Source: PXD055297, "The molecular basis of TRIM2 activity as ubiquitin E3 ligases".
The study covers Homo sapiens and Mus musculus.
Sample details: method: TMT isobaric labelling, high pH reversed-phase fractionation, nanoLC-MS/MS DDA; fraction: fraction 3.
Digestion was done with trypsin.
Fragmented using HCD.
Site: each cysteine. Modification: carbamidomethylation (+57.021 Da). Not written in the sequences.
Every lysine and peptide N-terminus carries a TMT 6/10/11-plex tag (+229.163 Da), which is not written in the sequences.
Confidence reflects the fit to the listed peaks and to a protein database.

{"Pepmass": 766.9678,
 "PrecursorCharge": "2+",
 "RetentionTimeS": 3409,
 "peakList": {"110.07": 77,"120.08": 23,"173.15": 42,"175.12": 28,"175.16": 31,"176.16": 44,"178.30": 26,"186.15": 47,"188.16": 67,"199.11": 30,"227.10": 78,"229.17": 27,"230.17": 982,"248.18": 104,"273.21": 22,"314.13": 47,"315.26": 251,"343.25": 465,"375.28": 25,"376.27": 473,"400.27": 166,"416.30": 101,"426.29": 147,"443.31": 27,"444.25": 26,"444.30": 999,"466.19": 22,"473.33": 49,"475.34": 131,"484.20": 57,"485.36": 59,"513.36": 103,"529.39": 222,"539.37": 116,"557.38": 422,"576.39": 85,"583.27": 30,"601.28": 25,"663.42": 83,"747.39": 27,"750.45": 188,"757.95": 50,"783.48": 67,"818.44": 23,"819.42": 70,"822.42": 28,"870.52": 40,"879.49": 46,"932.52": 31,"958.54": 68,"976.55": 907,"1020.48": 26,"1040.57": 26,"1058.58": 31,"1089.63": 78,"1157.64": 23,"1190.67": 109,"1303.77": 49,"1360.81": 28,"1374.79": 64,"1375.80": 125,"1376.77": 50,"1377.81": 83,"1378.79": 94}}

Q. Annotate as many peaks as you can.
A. 199.11 (int(PE-CO)); 227.10 (int(PE)); 230.17 (cleaved tag); 314.13 (int(PES)); 315.26 (a1); 343.25 (b1); 376.27 (y1); 416.30 (a2); 426.29 (b2-H2O); 444.30 (b2); 475.34 (y2); 529.39 (a3); 539.37 (b3-H2O); 557.38 (b3); 576.39 (y3); 601.28 (int(PESSTV)); 663.42 (y4); 750.45 (y5); 783.48 (b5); 870.52 (b6); 879.49 (y6); 958.54 (y7-H2O); 976.55 (y7); 1040.57 (b8-H2O); 1058.58 (b8); 1089.63 (y8); 1190.67 (y9)

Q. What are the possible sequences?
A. {"LTIPESSTVK": 0.99}

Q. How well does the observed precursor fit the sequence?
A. The theoretical value, m/z 766.9686, yields a relative error of -1.1 ppm.

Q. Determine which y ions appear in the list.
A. y1, y2, y3, y4, y5, y6, y7, y8 and y9.

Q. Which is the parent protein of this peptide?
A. Cytokine-like nuclear factor N-PAC (GLYR1, Q49A26, Homo sapiens), residues 181 to 190; it is shared, with other genes numbering 1.

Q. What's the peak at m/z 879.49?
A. m/z 879.49, ion y6, the last 6 residues (ESSTVK), charge 1+.